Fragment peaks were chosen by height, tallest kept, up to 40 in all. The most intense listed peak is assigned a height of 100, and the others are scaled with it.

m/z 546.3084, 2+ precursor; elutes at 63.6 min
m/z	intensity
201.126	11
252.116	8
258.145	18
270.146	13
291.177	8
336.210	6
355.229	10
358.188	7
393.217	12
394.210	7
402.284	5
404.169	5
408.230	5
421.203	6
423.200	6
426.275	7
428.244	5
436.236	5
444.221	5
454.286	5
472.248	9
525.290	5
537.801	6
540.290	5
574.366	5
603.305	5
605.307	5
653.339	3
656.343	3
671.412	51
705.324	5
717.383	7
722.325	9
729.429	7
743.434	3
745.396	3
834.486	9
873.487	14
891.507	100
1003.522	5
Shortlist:
1. TVGYPTAIAAK: 0.90
Modifications: none; Monoisotopic mass: 1090.6023 Da; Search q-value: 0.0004
Fragment assignments: 201.126 = b2, 258.145 = b3, 270.146 = int PTA, 336.210 = y7++, 393.217 = a4, 421.203 = b4, 537.801 = prec-NH3++, 574.366 = y6, 671.412 = y7, 834.486 = y8, 873.487 = y9-H2O, 891.507 = y9

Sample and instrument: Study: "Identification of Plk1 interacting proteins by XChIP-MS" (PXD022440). The sample material stems from Xenopus laevis. Formaldehyde cross-linked nuclei, sonication, immunoprecipitation with anti-Plk1 or pre-immune serum on protein A Sepharose, short SDS-PAGE, in-gel trypsin digestion; nanoRSLC C18 75 cm, 180 min gradient, TripleTOF 4600, DDA top 20 CID. Sample details: material: chromatin immunoprecipitate from sperm nuclei replicated in egg extract; extract: formaldehyde cross-linked chromatin immunoprecipitation, in-gel tryptic digest. For digestion, trypsin was used. For these measurements the instrument was TripleTOF 4600.